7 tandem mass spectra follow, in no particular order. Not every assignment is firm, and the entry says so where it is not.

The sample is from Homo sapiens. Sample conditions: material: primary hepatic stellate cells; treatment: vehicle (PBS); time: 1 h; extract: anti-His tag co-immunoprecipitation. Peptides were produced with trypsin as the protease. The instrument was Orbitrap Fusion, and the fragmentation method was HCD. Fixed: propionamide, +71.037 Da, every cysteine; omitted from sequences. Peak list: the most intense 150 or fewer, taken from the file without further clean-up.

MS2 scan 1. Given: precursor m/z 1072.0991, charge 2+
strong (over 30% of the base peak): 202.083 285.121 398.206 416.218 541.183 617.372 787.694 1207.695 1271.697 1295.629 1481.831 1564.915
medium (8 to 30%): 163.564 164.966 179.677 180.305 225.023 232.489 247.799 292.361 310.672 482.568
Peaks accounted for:
y12: 1271.697
y14 +PL: 1481.831
b2 +NS: 202.083
b4 +TI: 416.218
y15-CH4SO: 1564.915
b3-H2O: 285.121
b4-H2O: 398.206
Interpretation: NSTIVFPLPIDM[Oxidation]LQGIIGAK
Confidence: low, 60%

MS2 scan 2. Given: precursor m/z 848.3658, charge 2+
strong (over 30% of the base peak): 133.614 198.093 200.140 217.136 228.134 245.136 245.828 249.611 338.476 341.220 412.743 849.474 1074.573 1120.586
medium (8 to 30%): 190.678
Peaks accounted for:
b2 +NI: 228.134
b3 +L: 341.220
a2: 200.140
Interpretation: NILVSDM[Oxidation]EMNEQQE
Confidence: very low, 30%
Also possible: NILVSDMEM[Oxidation]NEQQE (very low, 30%)

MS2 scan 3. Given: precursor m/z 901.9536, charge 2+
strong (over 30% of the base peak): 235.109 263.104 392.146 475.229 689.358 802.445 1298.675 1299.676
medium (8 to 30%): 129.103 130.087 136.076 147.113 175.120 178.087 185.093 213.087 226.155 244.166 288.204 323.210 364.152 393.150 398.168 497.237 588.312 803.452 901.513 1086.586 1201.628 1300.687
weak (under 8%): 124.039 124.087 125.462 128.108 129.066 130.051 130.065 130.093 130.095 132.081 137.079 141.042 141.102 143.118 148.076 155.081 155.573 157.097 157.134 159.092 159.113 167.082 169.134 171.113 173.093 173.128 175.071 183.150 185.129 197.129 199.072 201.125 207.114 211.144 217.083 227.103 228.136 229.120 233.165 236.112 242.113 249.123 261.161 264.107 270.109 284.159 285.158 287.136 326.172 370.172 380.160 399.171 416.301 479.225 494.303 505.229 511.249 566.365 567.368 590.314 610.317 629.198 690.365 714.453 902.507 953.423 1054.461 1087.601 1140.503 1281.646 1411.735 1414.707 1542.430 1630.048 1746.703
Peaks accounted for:
y1 +K: 147.113
y3 +RI: 416.301
y10: 1298.675
b2 +FD: 263.104
b3 +E: 392.146
b4 +L: 505.229
y1-H2O: 129.103
y1-NH3: 130.087
y10-NH3: 1281.646
a2: 235.109
a3: 364.152
AT-H2O internal: 155.081
LA-CO internal: 157.134
AT internal: 173.093
LA internal: 185.129
a2 isotope: 236.112
b2 isotope: 264.107
b3 isotope: 393.150
y10 isotope: 1299.676
y10 2nd isotope: 1300.687
Interpretation: FDELATENHCRRIK
Confidence: fairly high, 90%
Precursor mass error: +1.8 ppm
Matched intensity: 45%
Organism: Homo sapiens

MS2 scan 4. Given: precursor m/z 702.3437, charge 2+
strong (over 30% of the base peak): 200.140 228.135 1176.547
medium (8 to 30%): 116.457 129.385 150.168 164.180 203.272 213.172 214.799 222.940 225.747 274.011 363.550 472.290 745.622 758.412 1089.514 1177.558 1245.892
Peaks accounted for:
y4: 472.290
y7 +ATN: 758.412
y10 +SDE: 1089.514
y11 +S: 1176.547
b2 +NL: 228.135
a2: 200.140
y11 isotope: 1177.558
Interpretation: NLSSDEATNPISR
Confidence: fairly high, 90%
Precursor mass error: +2.9 ppm
Matched intensity: 58%
Organism: Homo sapiens

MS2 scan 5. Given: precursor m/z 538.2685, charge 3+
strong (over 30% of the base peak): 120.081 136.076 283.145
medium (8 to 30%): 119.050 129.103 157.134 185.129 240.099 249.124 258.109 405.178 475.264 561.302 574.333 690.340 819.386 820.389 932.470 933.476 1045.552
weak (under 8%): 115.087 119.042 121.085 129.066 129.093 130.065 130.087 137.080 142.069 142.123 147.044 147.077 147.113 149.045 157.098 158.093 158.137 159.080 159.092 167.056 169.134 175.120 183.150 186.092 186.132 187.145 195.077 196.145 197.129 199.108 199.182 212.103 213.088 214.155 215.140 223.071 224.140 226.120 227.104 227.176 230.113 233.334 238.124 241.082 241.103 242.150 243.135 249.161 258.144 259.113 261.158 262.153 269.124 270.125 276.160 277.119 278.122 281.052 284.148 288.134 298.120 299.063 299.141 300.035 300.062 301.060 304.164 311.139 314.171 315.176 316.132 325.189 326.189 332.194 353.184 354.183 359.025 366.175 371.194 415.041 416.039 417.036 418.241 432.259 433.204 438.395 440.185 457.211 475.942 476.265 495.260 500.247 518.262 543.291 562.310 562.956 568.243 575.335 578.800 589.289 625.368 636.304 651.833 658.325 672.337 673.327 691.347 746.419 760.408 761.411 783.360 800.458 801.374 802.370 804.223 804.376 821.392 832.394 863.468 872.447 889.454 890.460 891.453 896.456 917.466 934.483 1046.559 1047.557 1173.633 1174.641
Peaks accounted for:
y1 +K: 147.113
y2 +E: 276.160
y3 +R: 432.259
y4 +E: 561.302
y5 +E: 690.340
y6 +E: 819.386
y7 +L: 932.470
y8 +L: 1045.552
y10++ +EQ: 651.833
b2 +YF: 311.139
b3 +E: 440.185
b4 +Q: 568.243
y1-H2O: 129.103
y1-NH3: 130.087
y2-H2O: 258.144
y4-H2O: 543.291
y5-H2O: 672.337
y5-NH3: 673.327
y6-H2O: 801.374
y9-NH3++: 578.800
a2: 283.145
LL-CO internal: 199.182
QL-CO internal: 214.155
LE-CO internal: 215.140
LL internal: 227.176
EQ-CO internal: 230.113
EQ-H2O internal: 240.099
QL internal: 242.150
LE internal: 243.135
FE-CO internal: 249.124
EQ internal: 258.109
FE internal: 277.119
EQL-H2O internal: 353.184
EQL internal: 371.194
FEQ internal: 405.178
FEQL internal: 518.262
imm(F): 120.081
imm(Y): 136.076
imm(F) isotope: 121.085
imm(Y) isotope: 137.080
EQ-H2O internal isotope: 241.103
EQ internal isotope: 259.113
FE internal isotope: 278.122
a2 isotope: 284.148
y4 isotope: 562.310
y5 isotope: 691.347
y6 isotope: 820.389
y6 2nd isotope: 821.392
y7 isotope: 933.476
y7 2nd isotope: 934.483
y8 isotope: 1046.559
y8 2nd isotope: 1047.557
Interpretation: YFEQLLEEEREK
Confidence: high, 99%
Precursor mass error: +3.5 ppm
Matched intensity: 65%
Organism: Homo sapiens

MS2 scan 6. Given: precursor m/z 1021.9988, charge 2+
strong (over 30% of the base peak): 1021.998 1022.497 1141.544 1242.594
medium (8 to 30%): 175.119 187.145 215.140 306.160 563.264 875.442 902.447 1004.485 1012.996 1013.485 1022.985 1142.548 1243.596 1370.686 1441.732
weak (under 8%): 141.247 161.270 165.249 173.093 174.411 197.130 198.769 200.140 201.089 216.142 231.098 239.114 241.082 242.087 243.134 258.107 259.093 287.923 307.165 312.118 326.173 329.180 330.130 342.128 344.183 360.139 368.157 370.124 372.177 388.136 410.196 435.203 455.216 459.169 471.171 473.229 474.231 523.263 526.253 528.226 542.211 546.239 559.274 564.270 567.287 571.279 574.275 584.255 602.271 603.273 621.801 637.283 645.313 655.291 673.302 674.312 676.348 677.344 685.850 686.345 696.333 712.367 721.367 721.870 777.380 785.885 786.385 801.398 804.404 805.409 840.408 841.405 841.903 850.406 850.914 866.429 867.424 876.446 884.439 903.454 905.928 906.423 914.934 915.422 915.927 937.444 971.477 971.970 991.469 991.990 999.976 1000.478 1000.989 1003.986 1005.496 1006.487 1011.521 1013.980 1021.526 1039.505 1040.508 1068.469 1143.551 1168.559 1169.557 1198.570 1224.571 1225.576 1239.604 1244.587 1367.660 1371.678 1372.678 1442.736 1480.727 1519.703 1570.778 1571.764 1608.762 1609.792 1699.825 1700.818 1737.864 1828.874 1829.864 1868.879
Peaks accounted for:
y1 +R: 175.119
y2 +M: 306.160
y3 +E: 435.203
y4 +Q: 563.264
y5 +I: 676.348
y6 +Q: 804.404
y7 +A: 875.442
y8 +E: 1004.485
y9 +H: 1141.544
y9++: 571.279
y10 +T: 1242.594
y10++: 621.801
y11 +K: 1370.686
y11++: 685.850
y12 +A: 1441.732
y12++: 721.367
y13 +E: 1570.778
y13++: 785.885
y14 +E: 1699.825
y14++: 850.406
y15 +E: 1828.874
y15++: 914.934
y16++ +L: 971.477
b2 +TL: 215.140
b3 +E: 344.183
b4 +E: 473.229
b5 +E: 602.271
b6 +A: 673.302
b7 +K: 801.398
b8 +T: 902.447
b9 +H: 1039.505
b10 +E: 1168.559
b11 +A: 1239.604
b12 +Q: 1367.660
b13 +I: 1480.727
b15 +QE: 1737.864
b16 +M: 1868.879
y4-NH3: 546.239
y10-H2O: 1224.571
y10-NH3: 1225.576
y12-H2O++: 712.367
y13-NH3++: 777.380
y15-H2O++: 905.928
y15-NH3++: 906.423
b2-H2O: 197.130
b3-H2O: 326.173
b4-H2O: 455.216
b5-H2O: 584.255
b6-H2O: 655.291
b8-H2O: 884.439
a2: 187.145
a5: 574.275
a6: 645.313
a9: 1011.521
precursor-H2O++: 1012.996
precursor-NH3++: 1013.485
precursor++: 1021.998
EA-CO internal: 173.093
AK internal: 200.140
EA internal: 201.089
EE-CO internal: 231.098
TH internal: 239.114
EE-H2O internal: 241.082
LE internal: 243.134
QE internal: 258.107
EE internal: 259.093
EEA-H2O internal: 312.118
EAK internal: 329.180
EEA internal: 330.130
THE internal: 368.157
EEE-H2O internal: 370.124
LEE internal: 372.177
EEE internal: 388.136
b2 isotope: 216.142
EE-H2O internal isotope: 242.087
y2 isotope: 307.165
b4 isotope: 474.231
y4 isotope: 564.270
b5 isotope: 603.273
y11++ isotope: 686.345
y12++ isotope: 721.870
y13++ isotope: 786.385
y6 isotope: 805.409
y14++ isotope: 850.914
y7 isotope: 876.446
b8 isotope: 903.454
y8 isotope: 1005.496
precursor-NH3++ isotope: 1013.980
precursor++ isotope: 1022.497
b9 isotope: 1040.508
y9 isotope: 1142.548
y9 2nd isotope: 1143.551
b10 isotope: 1169.557
y10 isotope: 1243.596
y11 isotope: 1371.678
y11 2nd isotope: 1372.678
y12 isotope: 1442.736
y14 isotope: 1700.818
y15 isotope: 1829.864
Interpretation: TLEEEAKTHEAQIQEMR
Confidence: high, 99%
Precursor mass error: +4.5 ppm
Matched intensity: 88%
Organism: Homo sapiens

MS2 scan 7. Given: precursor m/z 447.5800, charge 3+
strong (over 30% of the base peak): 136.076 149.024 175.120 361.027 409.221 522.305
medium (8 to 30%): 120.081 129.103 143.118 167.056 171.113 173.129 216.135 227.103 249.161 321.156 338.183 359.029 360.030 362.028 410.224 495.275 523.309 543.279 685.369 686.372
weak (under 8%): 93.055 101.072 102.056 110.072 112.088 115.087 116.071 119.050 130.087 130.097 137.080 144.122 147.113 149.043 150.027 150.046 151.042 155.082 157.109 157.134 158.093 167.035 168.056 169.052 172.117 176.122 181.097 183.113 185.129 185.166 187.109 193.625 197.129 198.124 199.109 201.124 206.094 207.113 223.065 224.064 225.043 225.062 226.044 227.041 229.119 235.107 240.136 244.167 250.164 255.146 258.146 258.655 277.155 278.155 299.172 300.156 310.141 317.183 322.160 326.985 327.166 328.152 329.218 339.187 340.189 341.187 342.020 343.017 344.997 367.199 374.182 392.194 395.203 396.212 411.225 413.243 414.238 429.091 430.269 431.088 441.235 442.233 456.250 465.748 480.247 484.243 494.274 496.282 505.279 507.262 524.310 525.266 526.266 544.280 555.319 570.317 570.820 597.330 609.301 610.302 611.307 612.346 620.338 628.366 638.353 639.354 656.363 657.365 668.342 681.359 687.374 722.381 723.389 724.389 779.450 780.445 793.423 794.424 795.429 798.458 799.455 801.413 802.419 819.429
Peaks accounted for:
y1 +R: 175.120
y2 +Y: 338.183
y3 +A: 409.221
y4 +L: 522.305
y5 +Y: 685.369
y6 +I: 798.458
b2 +SK: 216.135
b3 +T: 317.183
b4 +P: 414.238
b5 +E: 543.279
b6 +I: 656.363
b7 +Y: 819.429
y1-H2O: 157.109
y1-NH3: 158.093
y2-NH3: 321.156
y3-NH3: 392.194
y4-NH3: 505.279
y5-NH3: 668.342
b2-H2O: 198.124
b2-NH3: 199.109
b3-H2O: 299.172
b3-NH3: 300.156
b5-H2O: 525.266
b6-H2O: 638.353
b7-H2O: 801.413
a6: 628.366
LA-CO internal: 157.134
LA internal: 185.129
AY-CO internal: 207.113
PE internal: 227.103
AY internal: 235.107
IY-CO internal: 249.161
IY internal: 277.155
TPE-H2O internal: 310.141
TPE internal: 328.152
PEI internal: 340.189
TPEI internal: 441.235
KTPE internal: 456.250
PEIYLA internal: 687.374
imm(E): 102.056
imm(R-NH3): 112.088
imm(Y): 136.076
imm(Y) isotope: 137.080
y1 isotope: 176.122
IY-CO internal isotope: 250.164
y2-NH3 isotope: 322.160
y2 isotope: 339.187
y3 isotope: 410.224
y3 2nd isotope: 411.225
y4 isotope: 523.309
y4 2nd isotope: 524.310
b5-H2O isotope: 526.266
b5 isotope: 544.280
b6-H2O isotope: 639.354
b6 isotope: 657.365
y5 isotope: 686.372
y6 isotope: 799.455
b7-H2O isotope: 802.419
Interpretation: SKTPEIYLAYR
Confidence: high, 99%
Precursor mass error: +3.4 ppm
Matched intensity: 53%